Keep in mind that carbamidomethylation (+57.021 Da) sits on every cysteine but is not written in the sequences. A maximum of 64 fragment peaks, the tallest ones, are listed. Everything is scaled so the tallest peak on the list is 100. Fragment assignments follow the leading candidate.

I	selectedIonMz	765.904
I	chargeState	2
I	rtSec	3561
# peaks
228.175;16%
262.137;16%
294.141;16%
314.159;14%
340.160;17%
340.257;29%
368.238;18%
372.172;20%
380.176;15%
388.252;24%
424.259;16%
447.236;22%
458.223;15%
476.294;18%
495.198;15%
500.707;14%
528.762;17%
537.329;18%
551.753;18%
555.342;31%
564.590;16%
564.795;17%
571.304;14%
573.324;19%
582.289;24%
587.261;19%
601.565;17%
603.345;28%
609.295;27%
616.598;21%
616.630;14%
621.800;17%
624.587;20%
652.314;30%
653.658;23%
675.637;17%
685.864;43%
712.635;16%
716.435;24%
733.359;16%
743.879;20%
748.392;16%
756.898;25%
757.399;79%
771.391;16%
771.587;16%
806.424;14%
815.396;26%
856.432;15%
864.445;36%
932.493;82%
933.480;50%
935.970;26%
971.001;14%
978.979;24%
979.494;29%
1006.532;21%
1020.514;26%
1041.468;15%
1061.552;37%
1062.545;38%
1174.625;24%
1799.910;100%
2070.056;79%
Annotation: 388.252 -> y3 +LQK, 603.345 -> y5 +QS, 716.435 -> y6 +I, 932.493 -> y8 +SE, 1061.552 -> y9 +E, 1174.625 -> y10 +L, 756.898 -> precursor-18^2, 757.399 -> precursor-17^2
Possible identities:
  QVELESEIQSLQK | 0.99
PTMs: none
Formula: C65H111N17O25
Intensity explained: 20%
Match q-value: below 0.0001
Protein match: Kinesin-like protein KIF15 (KIF15, A0AAA9T2V7)
Protein positions: 655-667
Protein's organism: Bos taurus
Neutral mass: 1529.793 Da

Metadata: Biological source: Bos taurus. Digest: trypsin. For these measurements the instrument was timsTOF Pro.